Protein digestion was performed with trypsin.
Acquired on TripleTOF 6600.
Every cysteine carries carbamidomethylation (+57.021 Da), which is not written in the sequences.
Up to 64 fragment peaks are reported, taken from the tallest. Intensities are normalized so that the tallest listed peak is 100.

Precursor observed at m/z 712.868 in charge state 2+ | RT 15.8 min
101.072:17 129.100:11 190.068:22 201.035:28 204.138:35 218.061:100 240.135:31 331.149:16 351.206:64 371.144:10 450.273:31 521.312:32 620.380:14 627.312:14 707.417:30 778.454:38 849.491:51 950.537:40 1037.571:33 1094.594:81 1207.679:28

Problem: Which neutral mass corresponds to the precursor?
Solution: Taking the proton mass 1.00728 off the m/z and then multiplying by 2 gives 1423.721 Da.

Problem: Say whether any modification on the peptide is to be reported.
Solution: No modification to report.

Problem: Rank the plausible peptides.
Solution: {"GCLGSTAASVAVFGK": "secure"}

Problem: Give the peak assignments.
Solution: y1-H2O 129.100 | a2 190.068 | y2 204.138 | b2 218.061 | b3 331.149 | y3 351.206 | y4 450.273 | y5 521.312 | y6 620.380 | y7 707.417 | y8 778.454 | y9 849.491 | y10 950.537 | y11 1037.571 | y12 1094.594 | y13 1207.679